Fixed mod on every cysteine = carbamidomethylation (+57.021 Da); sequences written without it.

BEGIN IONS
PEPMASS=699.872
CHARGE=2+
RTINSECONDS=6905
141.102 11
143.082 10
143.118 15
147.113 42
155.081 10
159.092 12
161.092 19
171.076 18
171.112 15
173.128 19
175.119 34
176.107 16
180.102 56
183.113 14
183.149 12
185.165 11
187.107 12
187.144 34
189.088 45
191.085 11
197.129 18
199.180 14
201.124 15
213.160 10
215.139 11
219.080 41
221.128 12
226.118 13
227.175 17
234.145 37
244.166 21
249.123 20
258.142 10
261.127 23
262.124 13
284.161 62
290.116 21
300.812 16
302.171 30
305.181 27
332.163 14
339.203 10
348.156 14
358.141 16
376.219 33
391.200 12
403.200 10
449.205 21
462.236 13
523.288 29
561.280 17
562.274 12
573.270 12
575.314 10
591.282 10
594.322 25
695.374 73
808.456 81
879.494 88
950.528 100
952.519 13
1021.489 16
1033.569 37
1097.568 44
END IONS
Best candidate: TSIM[+15.9949]AAITAFAASK
Probability correct: 99%
Modified residues: oxidation on M4
Molecular formula: C61H103N15O20S
Theoretical neutral mass: 1397.7225 Da
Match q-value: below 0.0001
Taxon: Rattus norvegicus
Neutral mass: 1397.729 Da
Residues the ladder does not order: T1-S2
Peak assignments:
950.528	y10
879.494	y9
808.456	y8
695.374	y7
284.161	b3-H2O
189.088	b2
1097.568	y11
147.113	y1
219.080	internal M[+15.9949]A
1033.569	y11-CH4SO
234.145	y2
187.144	internal IT-CO
376.219	y4
302.171	b3
523.288	y5
305.181	y3
594.322	y6
261.127	internal IM[+15.9949]
290.116	internal M[+15.9949]AA
449.205	b4
173.128	internal SI-CO
161.092	a2
197.129	internal IT-H2O
171.076	b2-H2O
201.124	internal SI
332.163	internal IM[+15.9949]A
183.113	internal SI-H2O
348.156	internal SIM[+15.9949]
391.200	internal TAFA
573.270	b6-H2O
215.139	internal IT
191.085	internal M[+15.9949]A-CO
403.200	internal IM[+15.9949]AA
143.082	internal AA
591.282	b6

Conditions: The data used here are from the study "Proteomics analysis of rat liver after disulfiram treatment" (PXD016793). The sample derives from Rattus norvegicus. Conditions of this sample: strain: Sprague-Dawley; material: liver; treatment: disulfiram; dose: 100 mg/kg body weight; medium: standard diet; time: 12 weeks. Enzymatic digestion was performed using trypsin. Instrument used: Q Exactive. Fragmentation used: HCD.